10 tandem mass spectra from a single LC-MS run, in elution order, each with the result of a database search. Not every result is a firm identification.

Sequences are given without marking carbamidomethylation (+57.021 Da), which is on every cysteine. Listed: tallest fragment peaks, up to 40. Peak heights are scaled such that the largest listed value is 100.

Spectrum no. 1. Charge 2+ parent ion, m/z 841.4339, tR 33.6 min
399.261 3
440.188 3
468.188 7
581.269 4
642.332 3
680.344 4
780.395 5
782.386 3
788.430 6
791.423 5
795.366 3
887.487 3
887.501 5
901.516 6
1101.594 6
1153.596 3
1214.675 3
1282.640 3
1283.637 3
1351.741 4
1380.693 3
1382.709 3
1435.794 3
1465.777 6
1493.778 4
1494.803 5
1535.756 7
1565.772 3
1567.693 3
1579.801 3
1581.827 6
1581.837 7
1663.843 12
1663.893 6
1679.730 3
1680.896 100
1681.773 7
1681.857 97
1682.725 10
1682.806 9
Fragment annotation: 1681.857: prec, 1535.756: b13, 468.188: b4, 1465.777: y12, 1101.594: y9, 887.501: y7, 1351.741: y11, 581.269: b5, 680.344: b6, 795.366: b7, 782.386: y13-NH3++, 440.188: a4, 1214.675: y10
Proposed sequence: TDNHIVDQLIRDDK
Reliability: 0.90
PTMs: none
Intensity explained: 40%

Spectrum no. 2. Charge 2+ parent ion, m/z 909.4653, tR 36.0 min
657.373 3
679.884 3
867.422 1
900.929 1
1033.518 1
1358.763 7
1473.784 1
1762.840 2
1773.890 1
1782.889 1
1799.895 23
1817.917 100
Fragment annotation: 1817.917: prec, 1358.763: y12, 657.373: y5, 679.884: y12++, 1473.784: y13, 1033.518: y9
Proposed sequence: QSEDVLIFGGDQTPRR
Reliability: 0.90
PTMs: none
Intensity explained: 79%

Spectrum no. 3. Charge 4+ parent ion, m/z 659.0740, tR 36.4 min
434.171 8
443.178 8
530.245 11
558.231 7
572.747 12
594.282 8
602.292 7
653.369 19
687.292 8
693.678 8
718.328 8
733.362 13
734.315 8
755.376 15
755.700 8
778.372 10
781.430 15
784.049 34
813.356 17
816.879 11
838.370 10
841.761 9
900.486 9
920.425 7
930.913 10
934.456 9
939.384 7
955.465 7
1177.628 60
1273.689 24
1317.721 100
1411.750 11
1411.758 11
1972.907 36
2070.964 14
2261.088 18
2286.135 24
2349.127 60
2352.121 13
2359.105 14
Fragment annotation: 2349.127: y22, 1177.628: y11, 653.369: y5, 781.430: y7, 1411.750: y13, 934.456: y17++
Proposed sequence: GGGLSADAHHM(ox)TAPHPEGLGAYLVMK
Reliability: 0.60

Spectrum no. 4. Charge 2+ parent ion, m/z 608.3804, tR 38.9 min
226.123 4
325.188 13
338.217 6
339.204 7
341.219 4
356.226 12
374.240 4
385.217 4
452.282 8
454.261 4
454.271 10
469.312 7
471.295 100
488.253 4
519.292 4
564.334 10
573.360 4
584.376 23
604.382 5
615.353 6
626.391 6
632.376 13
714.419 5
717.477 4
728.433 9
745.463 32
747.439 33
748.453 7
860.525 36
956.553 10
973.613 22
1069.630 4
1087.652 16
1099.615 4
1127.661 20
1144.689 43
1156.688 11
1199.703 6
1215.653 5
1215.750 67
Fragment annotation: 471.295: y4, 1215.750: prec, 860.525: y7, 747.439: y6, 745.463: b6, 584.376: y5, 973.613: y8, 1087.652: y9, 325.188: internal IPN, 632.376: b5, 356.226: b3, 956.553: b8, 454.271: y4-NH3, 728.433: b6-NH3, 452.282: b4-NH3, 339.204: b3-NH3, 469.312: b4, 615.353: b5-NH3, 338.217: b3-H2O, 604.382: a5, 374.240: y3, 1069.630: b9, 341.219: internal NIL, 488.253: internal YIPN
Proposed sequence: KNILYIPNIK
Reliability: 0.99
PTMs: none
Intensity explained: 76%

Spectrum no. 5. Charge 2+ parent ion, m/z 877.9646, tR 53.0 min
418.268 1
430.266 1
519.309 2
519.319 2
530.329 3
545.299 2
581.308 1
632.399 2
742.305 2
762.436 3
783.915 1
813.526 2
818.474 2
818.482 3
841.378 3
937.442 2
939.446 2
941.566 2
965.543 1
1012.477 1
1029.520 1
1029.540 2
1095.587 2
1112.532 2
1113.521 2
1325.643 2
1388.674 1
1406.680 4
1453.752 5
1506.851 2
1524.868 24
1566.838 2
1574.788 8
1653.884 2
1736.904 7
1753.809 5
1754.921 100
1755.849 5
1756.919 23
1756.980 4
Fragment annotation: 1754.921: prec, 1453.752: y12, 1406.680: b12-H2O, 632.399: y6, 519.309: y5, 1566.838: y13, 545.299: b5, 818.474: y7, 1325.643: y11, 937.442: b8, 1653.884: y14, 965.543: y8, 430.266: b4, 783.915: y13++, 418.268: y4
Proposed sequence: TSLKDNMFWLTSIAK
Reliability: 0.90
PTMs: none
Intensity explained: 54%

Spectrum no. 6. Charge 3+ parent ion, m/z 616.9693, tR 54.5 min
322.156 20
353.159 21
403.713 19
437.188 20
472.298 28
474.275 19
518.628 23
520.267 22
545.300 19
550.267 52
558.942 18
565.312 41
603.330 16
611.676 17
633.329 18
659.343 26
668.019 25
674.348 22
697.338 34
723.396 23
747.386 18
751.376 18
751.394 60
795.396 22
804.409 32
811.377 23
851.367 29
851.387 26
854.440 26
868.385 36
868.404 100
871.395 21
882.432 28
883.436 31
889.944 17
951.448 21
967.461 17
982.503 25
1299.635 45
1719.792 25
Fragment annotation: 868.404: y7, 751.394: b6, 550.267: y4, 1299.635: b11, 565.312: b5, 697.338: y5, 804.409: y7-CH4SO, 883.436: b7 13C, 851.367: y7-NH3, 882.432: b7, 854.440: a7, 811.377: y6, 723.396: a6, 353.159: b3, 322.156: y2, 437.188: y3, 747.386: y6-CH4SO, 967.461: y8
Proposed sequence: TNHIVWMVGNFLDM(ox)R
Reliability: 0.99
PTMs: oxidation on M14
Intensity explained: 56%

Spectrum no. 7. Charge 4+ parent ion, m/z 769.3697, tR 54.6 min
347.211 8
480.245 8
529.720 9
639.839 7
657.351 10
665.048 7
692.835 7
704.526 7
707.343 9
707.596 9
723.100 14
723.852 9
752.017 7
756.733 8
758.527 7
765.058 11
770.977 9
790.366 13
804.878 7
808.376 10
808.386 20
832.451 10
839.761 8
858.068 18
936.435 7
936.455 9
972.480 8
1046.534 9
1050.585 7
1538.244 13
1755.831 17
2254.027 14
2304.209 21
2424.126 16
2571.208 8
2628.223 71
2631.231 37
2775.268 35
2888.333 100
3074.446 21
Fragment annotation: 2888.333: y25, 2628.223: y23, 2775.268: y24, 3074.446: prec, 2424.126: y21, 2254.027: y19, 808.376: y13++, 707.343: y11-H2O++, 936.455: b9, 2571.208: y22, 752.017: y19+++
Proposed sequence: SVLM(ox)GFGLDSDAIHSPNEHYGLFNFYK
Reliability: 0.90
PTMs: oxidation on M4
Intensity explained: 48%

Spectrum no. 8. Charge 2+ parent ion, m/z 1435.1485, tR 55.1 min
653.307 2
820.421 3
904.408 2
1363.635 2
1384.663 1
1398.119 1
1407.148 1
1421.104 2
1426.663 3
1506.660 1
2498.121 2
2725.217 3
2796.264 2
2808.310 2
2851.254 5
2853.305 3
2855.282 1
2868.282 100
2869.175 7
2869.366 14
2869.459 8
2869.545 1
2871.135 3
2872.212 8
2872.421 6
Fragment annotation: 1363.635: y10, 653.307: y4, 2498.121: y20, 1506.660: b13
Proposed sequence: EIENQGCTGLEFQPSYLSYYEWR
Reliability: 0.60

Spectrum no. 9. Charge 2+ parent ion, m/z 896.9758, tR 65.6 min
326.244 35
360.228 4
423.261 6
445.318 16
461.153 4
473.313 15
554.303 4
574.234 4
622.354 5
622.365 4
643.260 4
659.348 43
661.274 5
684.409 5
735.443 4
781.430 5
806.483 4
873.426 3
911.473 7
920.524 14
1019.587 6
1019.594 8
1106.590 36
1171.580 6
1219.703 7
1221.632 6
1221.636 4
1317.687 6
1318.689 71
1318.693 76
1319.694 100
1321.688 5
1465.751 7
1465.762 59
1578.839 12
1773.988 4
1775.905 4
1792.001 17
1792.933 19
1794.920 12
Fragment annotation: 1792.933: prec, 920.524: y8, 1219.703: y11, 1171.580: b11, 1019.587: y9, 661.274: b6, 622.354: y5, 735.443: y6, 643.260: b6-H2O, 806.483: y7, 574.234: b5, 873.426: b8
Proposed sequence: LSDEESLVNAINTIFK
Reliability: 0.90
PTMs: none
Intensity explained: 12%
Source protein: DNA-binding response regulator (D1632_06150, A0A3M7LAK0)
Species: Chryseobacterium nematophagum
Probable second peptide in the scan: IVLFPNPVENMLYIK, charge 2, m/z 895.51; its peaks: 326.244: b3, 423.261: y3, 473.313: b4, 684.409: b6, 781.430: y6, 1106.590: y9, 1317.687: y11

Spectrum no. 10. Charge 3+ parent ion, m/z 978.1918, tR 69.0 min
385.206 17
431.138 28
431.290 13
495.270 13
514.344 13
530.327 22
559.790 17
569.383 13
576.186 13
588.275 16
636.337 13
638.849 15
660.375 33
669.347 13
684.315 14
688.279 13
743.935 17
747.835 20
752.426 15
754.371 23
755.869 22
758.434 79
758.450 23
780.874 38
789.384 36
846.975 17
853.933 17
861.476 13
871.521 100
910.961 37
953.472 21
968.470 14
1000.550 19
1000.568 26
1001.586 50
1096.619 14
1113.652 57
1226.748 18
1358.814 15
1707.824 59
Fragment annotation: 871.521: y7, 758.434: y6, 1113.652: y9, 780.874: b14-NH3++, 789.384: b14++, 431.138: internal DDAE, 1000.568: y8, 530.327: y4, 1226.748: y10, 638.849: b11++, 1096.619: y9-NH3
Proposed sequence: IVVFMNKVDMVDDAELLELVELELR
Reliability: 0.90
PTMs: none
Intensity explained: 43%
Source protein: Elongation factor Tu (tuf, A0A3M7TJ53)
Species: Chryseobacterium nematophagum

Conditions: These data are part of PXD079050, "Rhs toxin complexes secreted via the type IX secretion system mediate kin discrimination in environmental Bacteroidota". Species: Chryseobacterium nematophagum. Sample details: material: culture supernatant (secreted proteins); time: overnight culture; extract: TCA precipitation. enzyme=trypsin. Source instrument: timsTOF HT.